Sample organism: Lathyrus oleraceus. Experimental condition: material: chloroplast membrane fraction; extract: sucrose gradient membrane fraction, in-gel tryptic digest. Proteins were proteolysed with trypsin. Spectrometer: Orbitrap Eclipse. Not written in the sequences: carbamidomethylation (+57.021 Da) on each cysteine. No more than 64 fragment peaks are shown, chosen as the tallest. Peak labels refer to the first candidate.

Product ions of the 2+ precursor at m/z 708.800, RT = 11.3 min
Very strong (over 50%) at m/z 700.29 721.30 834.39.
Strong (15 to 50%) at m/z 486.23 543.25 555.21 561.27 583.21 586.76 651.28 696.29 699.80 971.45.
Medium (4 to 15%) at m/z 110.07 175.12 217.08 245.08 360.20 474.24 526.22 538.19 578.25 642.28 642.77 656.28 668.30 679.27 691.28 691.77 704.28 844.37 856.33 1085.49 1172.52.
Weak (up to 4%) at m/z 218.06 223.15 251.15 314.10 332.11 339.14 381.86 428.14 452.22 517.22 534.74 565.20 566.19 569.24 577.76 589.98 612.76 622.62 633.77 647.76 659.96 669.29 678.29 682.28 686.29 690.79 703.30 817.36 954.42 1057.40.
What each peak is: 175.12 y1, 360.20 y3, 474.24 y4, 561.27 y5, 721.30 y6, 834.39 y7, 971.45 y8, 486.23 y8^2+, 1085.49 y9, 543.25 y9^2+, 1172.52 y10, 586.76 y10^2+, 651.28 y11^2+, 245.08 b2, 332.11 b3, 583.21 b5, 696.29 b6, 856.33 b7, 1057.40 b9, 703.30 y6-18, 704.28 y6-17, 817.36 y7-17, 954.42 y8-17, 534.74 y9-17^2+, 577.76 y10-18^2+, 578.25 y10-17^2+, 642.28 y11-18^2+, 642.77 y11-17^2+, 314.10 b3-18, 428.14 b4-18, 565.20 b5-18, 566.19 b5-17, 678.29 b6-18, 679.27 b6-17, 217.08 a2, 555.21 a5, 668.30 a6, 699.80 p-18^2+, 700.29 p-17^2+, 223.15 internal-HI-28, 251.15 internal-HI, 339.14 internal-SNH, 452.22 internal-SNHI, 110.07 Imm-H
Possible identities:
1. DESNHICSNGQR (almost certain, 99%)
Formula: C53H85N21O23S
Monoisotopic mass: 1415.5848 Da
Share of listed intensity explained: 90%
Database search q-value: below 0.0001
Observed mass: 1415.585 Da
Order not shown by the fragments: G10-Q11